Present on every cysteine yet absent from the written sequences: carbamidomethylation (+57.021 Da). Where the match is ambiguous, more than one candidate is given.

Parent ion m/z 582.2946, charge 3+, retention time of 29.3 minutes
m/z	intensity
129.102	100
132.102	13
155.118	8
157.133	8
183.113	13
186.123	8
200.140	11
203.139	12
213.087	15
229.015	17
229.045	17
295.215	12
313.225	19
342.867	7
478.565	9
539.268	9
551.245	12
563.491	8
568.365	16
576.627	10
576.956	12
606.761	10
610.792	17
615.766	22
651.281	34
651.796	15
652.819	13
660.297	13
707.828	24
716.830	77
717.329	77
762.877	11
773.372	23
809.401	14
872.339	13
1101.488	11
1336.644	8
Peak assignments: 132.102 (y1 +L), 203.139 (y2 +A), 610.792 (y11 2+), 716.830 (y13 2+ +PD), 773.372 (y14 2+ +L), 200.140 (b2 +KA), 313.225 (b3 +L), 707.828 (y13-H2O 2+), 183.113 (b2-NH3), 295.215 (b3-H2O), 762.877 (b14-H2O 2+), 576.627 (precursor-NH3 3+), 576.956 (precursor-NH3 3+ isotope), 717.329 (y13 2+ isotope)
Sequences that fit:
1. KALPDSGEDRDTKEAL | 90%
Chemical formula: C72H121N21O29 | Bond coverage: 5 of 15 | Protein's organism: Homo sapiens | Measured neutral mass: 1743.862 Da | Order not fixed by the main ion series: K1-A2, P4-D5, S6-E14

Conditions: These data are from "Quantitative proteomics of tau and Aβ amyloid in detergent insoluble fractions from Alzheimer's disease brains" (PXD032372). Origin (species): Homo sapiens. Enzyme: Lys-N. Acquisition details: instrument Orbitrap Eclipse, fragmentation HCD.